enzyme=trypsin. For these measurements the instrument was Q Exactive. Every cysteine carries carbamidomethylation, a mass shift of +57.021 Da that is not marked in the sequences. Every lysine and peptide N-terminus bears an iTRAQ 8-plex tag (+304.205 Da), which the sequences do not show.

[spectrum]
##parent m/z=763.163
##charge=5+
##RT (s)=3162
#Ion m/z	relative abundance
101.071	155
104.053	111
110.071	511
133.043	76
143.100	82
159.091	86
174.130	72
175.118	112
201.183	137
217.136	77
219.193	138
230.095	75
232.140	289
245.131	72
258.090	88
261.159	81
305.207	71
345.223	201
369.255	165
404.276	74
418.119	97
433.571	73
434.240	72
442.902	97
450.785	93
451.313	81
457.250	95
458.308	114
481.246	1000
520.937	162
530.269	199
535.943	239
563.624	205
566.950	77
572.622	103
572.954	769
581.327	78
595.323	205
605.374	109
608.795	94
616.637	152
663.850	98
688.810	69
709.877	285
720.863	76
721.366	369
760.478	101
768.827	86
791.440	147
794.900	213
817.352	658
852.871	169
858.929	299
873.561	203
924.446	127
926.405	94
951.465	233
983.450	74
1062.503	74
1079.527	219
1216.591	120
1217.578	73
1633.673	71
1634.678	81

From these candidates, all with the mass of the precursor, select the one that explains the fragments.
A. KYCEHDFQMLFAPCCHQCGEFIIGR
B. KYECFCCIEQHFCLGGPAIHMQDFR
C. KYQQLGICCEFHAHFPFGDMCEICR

KYCEHDFQMLFAPCCHQCGEFIIGR, option A.

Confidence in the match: 0.99
Peaks accounted for:
101.071  imm Q
104.053  imm M
110.071  imm H
133.043  imm C(cam)
175.118  y1
217.136  internal ML-CO
230.095  internal PC-CO
232.140  y2
245.131  internal ML
258.090  internal PC
261.159  internal LF
345.223  y3
369.255  b1++
418.119  internal PCC
442.902  b5+++
450.785  b2++
458.308  y4
481.246  b6+++
530.269  b7+++
572.954  b8+++
595.323  b4++
605.374  y5
608.795  y10++
616.637  b9+++
663.850  b5++
688.810  y11++
721.366  b6++
768.827  y12++
791.440  y7
794.900  b7++
817.352  y13++
852.871  y14++
858.929  b8++
924.446  b9++
926.405  y15++
951.465  y8
1062.503  y9-NH3
1079.527  y9
1216.591  y10
1633.673  y13
1634.678  y13 iso1